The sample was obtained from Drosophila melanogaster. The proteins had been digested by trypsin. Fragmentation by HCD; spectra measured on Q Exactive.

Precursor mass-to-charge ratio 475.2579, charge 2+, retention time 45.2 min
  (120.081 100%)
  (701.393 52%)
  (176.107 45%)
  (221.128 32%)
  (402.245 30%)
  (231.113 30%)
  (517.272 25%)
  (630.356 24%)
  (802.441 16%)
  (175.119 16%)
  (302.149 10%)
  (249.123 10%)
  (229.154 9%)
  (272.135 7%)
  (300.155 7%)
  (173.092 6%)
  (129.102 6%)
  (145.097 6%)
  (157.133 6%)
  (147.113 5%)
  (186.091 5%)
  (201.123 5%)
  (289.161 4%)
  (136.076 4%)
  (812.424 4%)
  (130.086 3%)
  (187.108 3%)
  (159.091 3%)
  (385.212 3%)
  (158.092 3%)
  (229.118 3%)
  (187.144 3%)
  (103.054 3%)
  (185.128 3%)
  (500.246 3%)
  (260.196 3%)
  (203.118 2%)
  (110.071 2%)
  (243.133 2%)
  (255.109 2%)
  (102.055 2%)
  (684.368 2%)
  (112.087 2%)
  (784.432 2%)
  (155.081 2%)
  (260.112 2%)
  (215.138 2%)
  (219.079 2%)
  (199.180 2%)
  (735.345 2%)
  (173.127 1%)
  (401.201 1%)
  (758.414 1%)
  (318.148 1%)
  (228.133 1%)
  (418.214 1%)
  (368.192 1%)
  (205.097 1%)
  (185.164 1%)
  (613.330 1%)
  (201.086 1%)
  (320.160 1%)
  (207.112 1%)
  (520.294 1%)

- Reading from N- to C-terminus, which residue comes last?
  R, that is, arginine.

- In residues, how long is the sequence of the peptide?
  It contains 8 residues.

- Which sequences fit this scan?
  {"FTALDINR": 0.99}

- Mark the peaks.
  y1 (175.119), y2 (289.161), y3 (402.245), y4 (517.272), y5 (630.356), y6 (701.393), y7 (802.441), b2 (249.123), b3 (320.160), y1-NH3 (158.092), y2-NH3 (272.135), y4-NH3 (500.246), y5-NH3 (613.330), y6-NH3 (684.368), y7-H2O (784.432), b2-H2O (231.113), b3-H2O (302.149), a2 (221.128), int(TA-CO) (145.097), int(TA-H2O) (155.081), int(AL-CO) (157.133), int(TA) (173.092), int(AL) (185.128), int(LD-CO) (201.123), int(IN) (228.133), int(LD) (229.118), int(ALD) (300.155), int(TALD) (401.201), imm(R-NH3) (112.087), imm(F) (120.081)

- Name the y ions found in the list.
  y1, y2, y3, y4, y5, y6 and y7.

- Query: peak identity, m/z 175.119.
  m/z 175.119 is assigned as y1, that is, the last residue (R), charge 1+.

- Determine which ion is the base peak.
  Assignment for m/z 120.081: imm(F), i.e. the immonium ion of phenylalanine.